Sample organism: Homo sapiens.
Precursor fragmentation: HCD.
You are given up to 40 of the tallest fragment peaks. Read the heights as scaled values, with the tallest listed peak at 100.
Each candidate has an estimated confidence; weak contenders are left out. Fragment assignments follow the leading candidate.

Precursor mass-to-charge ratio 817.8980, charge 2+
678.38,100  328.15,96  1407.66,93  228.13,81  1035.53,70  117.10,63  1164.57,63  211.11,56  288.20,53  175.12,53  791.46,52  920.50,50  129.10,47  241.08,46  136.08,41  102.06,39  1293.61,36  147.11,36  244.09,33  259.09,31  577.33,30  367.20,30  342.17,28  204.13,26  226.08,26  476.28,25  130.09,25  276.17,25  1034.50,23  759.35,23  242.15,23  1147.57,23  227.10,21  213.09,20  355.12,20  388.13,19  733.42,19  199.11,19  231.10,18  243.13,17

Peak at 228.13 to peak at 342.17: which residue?
The observed gap, 114.04, agrees with the residue mass of asparagine (N), 114.04.

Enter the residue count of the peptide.
Length: 14 residues.

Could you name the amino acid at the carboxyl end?
Arginine, i.e. R.

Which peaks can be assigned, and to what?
{"y1 +R": 175.12, "y2 +T": 276.17, "y4 +TV": 476.28, "y5 +T": 577.33, "y6 +T": 678.38, "y7 +I": 791.46, "y8 +E": 920.50, "y9 +D": 1035.53, "y10 +E": 1164.57, "y11 +E": 1293.61, "y12 +N": 1407.66, "b2 +VQ": 228.13, "b3 +N": 342.17, "y13-H2O^2+": 759.35, "b2-NH3": 211.11, "int NE-H2O": 226.08, "int EE-CO": 231.10, "int EE-H2O": 241.08, "int EI": 243.13, "int NE": 244.09, "int EE": 259.09, "imm(E)": 102.06}

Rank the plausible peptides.
VQNEEDEITTTVTR (99%)